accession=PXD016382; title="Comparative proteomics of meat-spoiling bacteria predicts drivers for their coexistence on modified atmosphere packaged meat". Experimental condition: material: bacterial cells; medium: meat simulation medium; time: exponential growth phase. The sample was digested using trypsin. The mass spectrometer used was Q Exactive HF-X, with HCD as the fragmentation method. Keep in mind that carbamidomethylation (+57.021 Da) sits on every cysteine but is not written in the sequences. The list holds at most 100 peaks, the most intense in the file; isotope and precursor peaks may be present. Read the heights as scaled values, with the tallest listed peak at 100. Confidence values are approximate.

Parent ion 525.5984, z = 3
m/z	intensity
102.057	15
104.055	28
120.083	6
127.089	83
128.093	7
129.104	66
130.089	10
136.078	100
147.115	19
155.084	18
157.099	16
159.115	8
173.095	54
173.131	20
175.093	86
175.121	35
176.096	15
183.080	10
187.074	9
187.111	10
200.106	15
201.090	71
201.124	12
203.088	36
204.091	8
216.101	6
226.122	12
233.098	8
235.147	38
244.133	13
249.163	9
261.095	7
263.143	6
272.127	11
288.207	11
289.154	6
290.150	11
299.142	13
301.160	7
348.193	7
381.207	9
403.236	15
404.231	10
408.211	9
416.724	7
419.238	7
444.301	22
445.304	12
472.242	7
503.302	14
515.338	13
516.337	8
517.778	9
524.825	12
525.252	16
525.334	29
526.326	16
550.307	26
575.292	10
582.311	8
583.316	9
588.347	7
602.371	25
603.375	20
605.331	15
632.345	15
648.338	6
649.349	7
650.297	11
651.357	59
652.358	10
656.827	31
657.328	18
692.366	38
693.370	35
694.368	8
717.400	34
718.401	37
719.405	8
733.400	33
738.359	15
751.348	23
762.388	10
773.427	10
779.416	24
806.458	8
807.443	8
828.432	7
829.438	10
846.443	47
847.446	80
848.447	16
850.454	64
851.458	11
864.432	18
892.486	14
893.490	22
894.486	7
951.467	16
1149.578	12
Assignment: VYYDDSVKEDTLK
Confidence: 99%
Chemical formula: C70H107N15O26
Intensity explained: 17%
Bonds covered: 5 of 12
Protein match: Ketol-acid reductoisomerase (NADP(+)) (ilvC, A0A1D2JR28)
Protein's organism: Brochothrix thermosphacta
Measured neutral mass: 1573.773 Da
Peak labels: 102.057 is imm. E | 129.104 is y1-H2O | 130.089 is y1-NH3 | 136.078 is imm. Y | 147.115 is y1 | 235.147 is a2 | 263.143 is b2 | 517.778 is y9++ | 575.292 is y10++ | 656.827 is y11++ | 657.328 is y11++ 13C | 738.359 is y12++ | 1149.578 is y10
Probably co-isolated: AEAQTFIDR [z=2] - 175.121 is y1 | 201.090 is b2 | 272.127 is b3 | 290.150 is y2 | 403.236 is y3 | 550.307 is y4 | 651.357 is y5 | 779.416 is y6 | 850.454 is y7